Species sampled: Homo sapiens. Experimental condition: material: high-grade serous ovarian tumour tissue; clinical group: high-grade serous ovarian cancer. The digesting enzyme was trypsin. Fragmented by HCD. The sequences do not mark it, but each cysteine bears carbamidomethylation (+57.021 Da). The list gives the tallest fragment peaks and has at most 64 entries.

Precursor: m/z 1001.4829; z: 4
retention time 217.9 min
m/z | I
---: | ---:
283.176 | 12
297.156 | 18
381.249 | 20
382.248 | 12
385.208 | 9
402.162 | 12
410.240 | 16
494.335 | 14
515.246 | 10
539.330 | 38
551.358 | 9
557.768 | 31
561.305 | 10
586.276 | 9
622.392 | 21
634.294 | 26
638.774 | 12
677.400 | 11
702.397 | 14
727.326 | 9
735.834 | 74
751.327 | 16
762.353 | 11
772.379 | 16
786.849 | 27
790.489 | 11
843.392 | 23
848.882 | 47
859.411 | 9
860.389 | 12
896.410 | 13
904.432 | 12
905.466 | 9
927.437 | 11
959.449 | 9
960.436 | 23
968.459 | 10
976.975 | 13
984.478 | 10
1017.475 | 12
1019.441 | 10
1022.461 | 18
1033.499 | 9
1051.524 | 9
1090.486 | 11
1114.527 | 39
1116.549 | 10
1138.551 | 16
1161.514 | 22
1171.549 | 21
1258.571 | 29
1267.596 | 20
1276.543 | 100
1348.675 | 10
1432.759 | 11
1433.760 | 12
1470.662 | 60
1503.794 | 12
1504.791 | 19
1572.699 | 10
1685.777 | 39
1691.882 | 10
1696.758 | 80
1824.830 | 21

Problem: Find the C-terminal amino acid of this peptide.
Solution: R, that is, arginine.

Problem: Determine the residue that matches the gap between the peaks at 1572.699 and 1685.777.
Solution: That is a gap of 113.078, so it matches leucine or isoleucine (L/I) (residue mass 113.084).

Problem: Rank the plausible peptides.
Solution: VRLDCGASCAADPGAALPAVLLGAPEPDSGPGPTQGSWER
Probability: 0.99

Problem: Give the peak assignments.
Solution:
mz,ion
297.16,int. PGAA
381.25,int. LPAV
410.24,int. PGAAL
494.34,int. PAVLL
551.36,int. PAVLLG
557.77,y10++
586.28,y11++
634.29,y5+
638.77,b12++
727.33,y14-NH3++
735.83,y14++
751.33,b15++
762.35,y6+
772.38,b7+
786.85,b16++
843.39,b17++
848.88,y16++
859.41,b8+
927.44,b19++
968.46,b20-NH3++
976.98,b20++
1017.48,y9+
1019.44,b9+
1090.49,b10+
1114.53,y10+
1161.51,b11+
1171.55,y11+
1258.57,y12+
1276.54,b12+
1470.66,y14+
1572.70,b16+
1685.78,b17+
1696.76,y16+
1824.83,y18+

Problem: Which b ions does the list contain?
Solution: b7, b8, b9, b10, b11, b12, b15, b16, b17, b19 and b20.

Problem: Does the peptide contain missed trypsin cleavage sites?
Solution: 1 found, after R2.

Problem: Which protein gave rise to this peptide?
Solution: Prolyl 3-hydroxylase 3 (P3H3, Q8IVL6), residues 73 to 112.